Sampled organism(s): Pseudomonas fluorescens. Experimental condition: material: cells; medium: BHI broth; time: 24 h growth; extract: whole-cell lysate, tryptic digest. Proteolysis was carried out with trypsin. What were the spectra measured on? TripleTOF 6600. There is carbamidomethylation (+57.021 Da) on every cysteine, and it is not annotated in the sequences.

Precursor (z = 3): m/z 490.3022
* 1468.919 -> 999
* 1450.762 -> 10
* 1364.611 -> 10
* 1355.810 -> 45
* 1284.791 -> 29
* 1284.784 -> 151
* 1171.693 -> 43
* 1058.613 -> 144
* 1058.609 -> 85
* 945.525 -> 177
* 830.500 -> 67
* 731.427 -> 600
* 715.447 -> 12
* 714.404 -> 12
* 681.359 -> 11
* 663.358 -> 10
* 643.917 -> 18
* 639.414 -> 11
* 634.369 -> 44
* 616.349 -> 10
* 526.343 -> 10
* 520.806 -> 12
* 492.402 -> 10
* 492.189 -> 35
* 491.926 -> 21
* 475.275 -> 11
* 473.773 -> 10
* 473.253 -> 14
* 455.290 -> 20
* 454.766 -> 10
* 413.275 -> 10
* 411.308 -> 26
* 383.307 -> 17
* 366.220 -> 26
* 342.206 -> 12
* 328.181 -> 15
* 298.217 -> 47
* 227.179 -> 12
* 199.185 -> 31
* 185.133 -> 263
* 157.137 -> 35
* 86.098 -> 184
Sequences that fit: {"IALILDVPSMLKR": "confident"}
Mods: none; Chemical formula: C67H121N17O17S; Calculated monoisotopic mass: 1467.8847 Da; Explained intensity: 55%; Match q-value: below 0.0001; Observed mass: 1467.885 Da
Peak annotations: 86.098 (immonium L/I) | 157.137 (a2) | 185.133 (b2) | 298.217 (b3) | 342.206 (ILD internal) | 366.220 (y6^2) | 455.290 (LILD internal) | 520.806 (y9-18^2) | 634.369 (y5) | 639.414 (b6) | 714.404 (y6-17) | 731.427 (y6) | 830.500 (y7) | 945.525 (y8) | 1058.609 (y9) | 1171.693 (y10) | 1284.784 (y11) | 1355.810 (y12)